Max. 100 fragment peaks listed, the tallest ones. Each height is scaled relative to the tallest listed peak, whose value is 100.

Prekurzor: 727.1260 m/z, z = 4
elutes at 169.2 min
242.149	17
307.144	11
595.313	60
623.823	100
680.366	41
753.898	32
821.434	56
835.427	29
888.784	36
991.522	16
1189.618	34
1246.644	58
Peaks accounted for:
mz,ion
307.144,y2 +C[+57.0215]K
835.427,y7
991.522,y9 +GV
1189.618,y11 +PT
595.313,y11^2
1246.644,y12 +G
623.823,y12^2
680.366,y13^2 +L
753.898,y14^2 +F
821.434,y23^3
888.784,y25^3 +SD
242.149,b3 +AGL
Ranked matches:
- AGLSDPNRPSGSFLFLGPTGVGKTELC[+57.0215]K [90%]
Formula: C128H205N35O40S
Precursor error: -1.9 ppm
Explained intensity: 100%
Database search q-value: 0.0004
Taxon: Pseudomonas putida

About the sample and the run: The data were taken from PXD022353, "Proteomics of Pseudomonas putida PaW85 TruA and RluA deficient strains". The biological material was derived from Pseudomonas putida KT2440. Sample details: strain: PaW85 (KT2440 isogenic); material: whole cells; genotype: truA deletion; medium: M9 glucose + casamino acids; time: mid-log phase. Proteolysis was carried out with trypsin. Note that the instrument was LTQ Orbitrap XL.